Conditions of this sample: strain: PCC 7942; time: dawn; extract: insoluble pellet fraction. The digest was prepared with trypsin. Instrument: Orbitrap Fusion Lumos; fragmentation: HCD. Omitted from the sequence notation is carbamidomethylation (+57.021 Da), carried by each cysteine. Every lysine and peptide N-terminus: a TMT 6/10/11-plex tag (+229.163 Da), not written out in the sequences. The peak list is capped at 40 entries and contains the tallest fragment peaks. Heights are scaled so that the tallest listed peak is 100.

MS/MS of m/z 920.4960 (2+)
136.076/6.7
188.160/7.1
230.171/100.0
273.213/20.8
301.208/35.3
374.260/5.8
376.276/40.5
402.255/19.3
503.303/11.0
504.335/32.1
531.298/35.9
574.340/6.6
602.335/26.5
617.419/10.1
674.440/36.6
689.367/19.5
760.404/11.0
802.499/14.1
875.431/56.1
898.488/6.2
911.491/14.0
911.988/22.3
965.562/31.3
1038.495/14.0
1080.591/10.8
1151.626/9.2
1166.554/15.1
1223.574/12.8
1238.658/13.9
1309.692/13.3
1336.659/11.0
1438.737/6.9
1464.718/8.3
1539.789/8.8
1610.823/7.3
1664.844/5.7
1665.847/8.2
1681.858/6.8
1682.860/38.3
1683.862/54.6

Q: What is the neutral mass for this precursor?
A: Applying (m/z − 1.00728) × 2 yields 1838.977 Da.

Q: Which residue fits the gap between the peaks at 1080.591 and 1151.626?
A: The gap amounts to 71.035; the matching residue is alanine (A) at residue mass 71.037.

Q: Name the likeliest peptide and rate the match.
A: ATEASADYQGLQK
Est. probability: 99%

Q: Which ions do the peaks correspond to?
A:
imm(Y) 136.076
whole tag 230.171
a1 273.213
b1 301.208
a2 374.260
y1 376.276
b2 402.255
a3 503.303
y2 504.335
b3 531.298
a4 574.340
b4 602.335
y3 617.419
y4 674.440
b5 689.367
b6 760.404
y5 802.499
b7 875.431
parent-H2O^2 911.491
parent-NH3^2 911.988
y6 965.562
b8 1038.495
y7 1080.591
y8 1151.626
b9 1166.554
b10 1223.574
y9 1238.658
y10 1309.692
b11 1336.659
y11 1438.737
b12 1464.718
y12 1539.789